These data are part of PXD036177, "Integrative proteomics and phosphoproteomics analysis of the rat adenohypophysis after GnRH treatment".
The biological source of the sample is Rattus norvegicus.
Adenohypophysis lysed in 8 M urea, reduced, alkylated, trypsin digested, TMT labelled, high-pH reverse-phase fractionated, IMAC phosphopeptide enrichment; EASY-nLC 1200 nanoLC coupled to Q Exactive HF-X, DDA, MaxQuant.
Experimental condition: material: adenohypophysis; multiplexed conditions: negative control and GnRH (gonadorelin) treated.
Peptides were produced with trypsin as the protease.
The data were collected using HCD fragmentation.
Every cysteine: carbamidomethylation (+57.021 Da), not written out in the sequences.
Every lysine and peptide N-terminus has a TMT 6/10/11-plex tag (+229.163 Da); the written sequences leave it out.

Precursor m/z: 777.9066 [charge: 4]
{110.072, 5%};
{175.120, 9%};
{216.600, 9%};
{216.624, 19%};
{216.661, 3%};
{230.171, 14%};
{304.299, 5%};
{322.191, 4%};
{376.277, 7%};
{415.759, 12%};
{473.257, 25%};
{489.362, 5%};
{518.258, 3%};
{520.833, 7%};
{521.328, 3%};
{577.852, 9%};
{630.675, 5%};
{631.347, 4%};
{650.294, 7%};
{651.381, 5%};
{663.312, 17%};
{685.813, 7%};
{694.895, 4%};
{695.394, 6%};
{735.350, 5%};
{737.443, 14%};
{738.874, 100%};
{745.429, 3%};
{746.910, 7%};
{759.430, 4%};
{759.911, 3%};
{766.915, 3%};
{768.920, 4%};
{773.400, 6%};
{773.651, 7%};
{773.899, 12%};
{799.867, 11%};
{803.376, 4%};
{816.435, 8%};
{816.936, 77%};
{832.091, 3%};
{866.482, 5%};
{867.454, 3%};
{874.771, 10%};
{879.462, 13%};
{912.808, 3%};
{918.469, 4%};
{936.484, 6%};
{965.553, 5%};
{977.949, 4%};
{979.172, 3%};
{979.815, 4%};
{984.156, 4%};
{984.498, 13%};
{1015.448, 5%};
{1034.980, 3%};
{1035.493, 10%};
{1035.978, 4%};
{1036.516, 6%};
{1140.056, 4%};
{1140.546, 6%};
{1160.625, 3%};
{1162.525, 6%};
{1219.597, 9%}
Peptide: QDKPINFSEDTRPSPCYQLAQR (confident)
Formula: C129[13C]8H216N36[15N]2O42S
Calculated monoisotopic mass: 3107.5864 Da
Mass error: +3.5 ppm
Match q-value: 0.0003
Residues the ladder does not order: Q1-D2, P4-I5, P13-S14, P15-Y17, L19-Q21
Peak labels: 175.12 y1, 230.17 cleaved tag, 415.76 b3^2, 473.26 b2, 518.26 y8^2, 520.83 b5^2, 577.85 b6^2, 630.68 b12^3, 651.38 b7^2, 694.90 b8^2, 695.39 b8^2+i, 738.87 y12^2, 759.43 b9^2, 773.40 precursor-18^4, 773.65 precursor-17^4, 773.90 precursor-17^4+i, 816.94 b10^2, 832.09 b17^3, 867.45 b11^2, 874.77 b18^3, 879.46 y20^3, 977.95 y16^2, 1034.98 y17^2, 1035.49 y8, 1140.06 y19^2, 1219.60 y10